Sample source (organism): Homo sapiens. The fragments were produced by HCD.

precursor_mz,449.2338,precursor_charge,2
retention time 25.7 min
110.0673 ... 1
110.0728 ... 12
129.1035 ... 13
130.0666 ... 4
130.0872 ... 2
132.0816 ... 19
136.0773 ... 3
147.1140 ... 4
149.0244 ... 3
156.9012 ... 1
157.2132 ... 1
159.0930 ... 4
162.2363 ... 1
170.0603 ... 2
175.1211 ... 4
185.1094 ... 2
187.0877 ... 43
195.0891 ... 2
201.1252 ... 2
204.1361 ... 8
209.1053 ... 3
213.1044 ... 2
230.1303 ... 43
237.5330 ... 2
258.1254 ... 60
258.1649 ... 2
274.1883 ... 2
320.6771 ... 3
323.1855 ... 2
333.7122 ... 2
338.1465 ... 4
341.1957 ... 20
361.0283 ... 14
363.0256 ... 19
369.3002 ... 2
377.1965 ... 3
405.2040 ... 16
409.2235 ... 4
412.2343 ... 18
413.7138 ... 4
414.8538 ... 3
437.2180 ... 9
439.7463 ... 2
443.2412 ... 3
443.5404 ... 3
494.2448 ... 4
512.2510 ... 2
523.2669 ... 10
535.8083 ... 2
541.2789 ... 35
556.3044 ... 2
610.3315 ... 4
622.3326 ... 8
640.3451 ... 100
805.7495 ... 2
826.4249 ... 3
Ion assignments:
110.0728  H immonium
129.1035  y1-H2O
130.0872  y1-NH3
147.1140  y1
159.0930  W immonium
195.0891  HG internal
204.1361  y2
209.1053  AH internal
230.1303  a2
258.1254  b2
320.6771  y6++
323.1855  y3-H2O
338.1465  EAH internal
341.1957  y3
405.2040  y7-NH3++
412.2343  y4
413.7138  y7++
437.2180  VEAH internal
523.2669  y5-H2O
541.2789  y5
622.3326  y6-H2O
640.3451  y6
826.4249  y7
Putative IDs: {"AWVEAHGK": "99%"}
Mods: none
Calculated monoisotopic mass: 896.4505 Da
Precursor error: +2.9 ppm
Cleavages seen: 7 of 7
Protein's organism: Homo sapiens
Precursor neutral mass: 896.453 Da